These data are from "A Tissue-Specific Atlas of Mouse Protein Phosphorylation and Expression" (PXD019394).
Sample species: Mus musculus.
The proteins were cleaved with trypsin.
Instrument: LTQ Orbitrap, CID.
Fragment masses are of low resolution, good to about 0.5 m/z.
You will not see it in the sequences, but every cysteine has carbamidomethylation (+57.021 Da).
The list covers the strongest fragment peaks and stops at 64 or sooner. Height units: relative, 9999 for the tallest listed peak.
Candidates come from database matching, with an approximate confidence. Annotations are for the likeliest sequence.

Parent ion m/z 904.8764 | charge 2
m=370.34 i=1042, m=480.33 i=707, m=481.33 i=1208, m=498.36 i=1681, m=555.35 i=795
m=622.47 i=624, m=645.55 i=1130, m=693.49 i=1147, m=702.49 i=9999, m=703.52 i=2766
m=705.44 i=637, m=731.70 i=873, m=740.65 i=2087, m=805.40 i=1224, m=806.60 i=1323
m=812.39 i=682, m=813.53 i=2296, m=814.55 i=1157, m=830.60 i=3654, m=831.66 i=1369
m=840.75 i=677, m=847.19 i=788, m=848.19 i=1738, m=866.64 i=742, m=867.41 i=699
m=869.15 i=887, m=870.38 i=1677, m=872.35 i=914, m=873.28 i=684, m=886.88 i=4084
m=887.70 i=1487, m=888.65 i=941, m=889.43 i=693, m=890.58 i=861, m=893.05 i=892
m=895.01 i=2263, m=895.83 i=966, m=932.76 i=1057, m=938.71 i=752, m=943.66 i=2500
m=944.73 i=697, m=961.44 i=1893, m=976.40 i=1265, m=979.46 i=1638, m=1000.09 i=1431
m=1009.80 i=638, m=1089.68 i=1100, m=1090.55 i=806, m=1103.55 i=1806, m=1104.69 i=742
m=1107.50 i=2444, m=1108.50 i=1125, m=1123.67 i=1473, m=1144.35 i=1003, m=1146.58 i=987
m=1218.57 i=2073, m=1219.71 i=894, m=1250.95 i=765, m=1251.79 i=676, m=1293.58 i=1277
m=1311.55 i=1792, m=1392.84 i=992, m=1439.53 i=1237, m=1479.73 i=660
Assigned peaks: no ion series assigned
Candidates, best first: no confident match
Neutral mass: 1807.738 Da